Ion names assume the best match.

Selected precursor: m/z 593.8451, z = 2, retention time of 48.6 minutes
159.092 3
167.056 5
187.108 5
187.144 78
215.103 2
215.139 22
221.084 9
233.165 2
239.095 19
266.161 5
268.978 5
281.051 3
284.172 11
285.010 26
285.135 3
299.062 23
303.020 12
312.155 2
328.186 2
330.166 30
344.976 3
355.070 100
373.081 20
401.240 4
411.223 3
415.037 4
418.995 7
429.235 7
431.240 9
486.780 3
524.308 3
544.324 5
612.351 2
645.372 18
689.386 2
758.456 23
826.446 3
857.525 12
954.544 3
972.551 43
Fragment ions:
  284.172 y_2+ +HK
  431.240 y_3+ +F
  544.324 y_4+ +L
  645.372 y_5+ +T
  758.456 y_6+ +I
  857.525 y_7+ +V
  972.551 y_8+ +D
  486.780 y_8++
  215.139 b_2+ +TL
  330.166 b_3+ +D
  429.235 b_4+ +V
  266.161 y_2-H2O+
  954.544 y_8-H2O+
  312.155 b_3-H2O+
  411.223 b_4-H2O+
  524.308 b_5-H2O+
  187.144 a_2+
  401.240 a_4+
  187.108 DV-CO internal
  215.103 DV internal
  285.135 FH internal
  328.186 LDV internal
Candidate peptides:
#1 TLDVITLFHK (99%)
Modified residues: none
Chemical formula: C56H91N13O15
Theoretical neutral mass: 1185.6758 Da
Intensity explained: 54%
Cleavages seen: 7 of 9
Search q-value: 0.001
Measured neutral mass: 1185.676 Da

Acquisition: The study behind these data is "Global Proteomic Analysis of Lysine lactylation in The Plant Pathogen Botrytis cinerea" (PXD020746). Sample conditions: organism: Botrytis cinerea; strain: B05.10; material: mycelium; genotype: wild type; medium: YEPD; extract: anti-lactyllysine enriched tryptic peptides. Digestion: trypsin. These are HCD spectra acquired on Q Exactive HF.